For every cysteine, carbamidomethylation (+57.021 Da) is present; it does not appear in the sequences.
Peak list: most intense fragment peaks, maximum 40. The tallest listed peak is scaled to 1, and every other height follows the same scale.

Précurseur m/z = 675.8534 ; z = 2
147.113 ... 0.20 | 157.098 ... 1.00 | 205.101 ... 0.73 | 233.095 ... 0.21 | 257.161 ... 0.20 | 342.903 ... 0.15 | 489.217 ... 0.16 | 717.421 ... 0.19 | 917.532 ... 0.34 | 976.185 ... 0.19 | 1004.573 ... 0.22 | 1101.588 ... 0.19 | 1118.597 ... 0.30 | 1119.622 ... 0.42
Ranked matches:
1. TMNSSLSLELQK [probable, 90%]
Molecular formula: C56H99N15O21S | Mass error: +4.6 ppm | Explained intensity: 57% | Measured neutral mass: 1349.692 Da | Specificity: one end was not made by the enzyme | Residues the ladder does not order: T1-M2, S5-L6, S7-Q11
Peak identities: 147.113 = y1 | 717.421 = y6 | 917.532 = y8 | 1004.573 = y9 | 1118.597 = y10 | 233.095 = b2 | 257.161 = y2-H2O | 1101.588 = y10-NH3 | 205.101 = a2

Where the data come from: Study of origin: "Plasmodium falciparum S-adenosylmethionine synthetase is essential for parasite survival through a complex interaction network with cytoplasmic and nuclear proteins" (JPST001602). Sample details: organism: Plasmodium falciparum; strain: NF54; extract: streptavidin pull-down of biotinylated proteins; method: nanoLC-MS/MS Orbitrap Exploris 480 DDA positive mode. Protease used: trypsin. Fragmentation: HCD.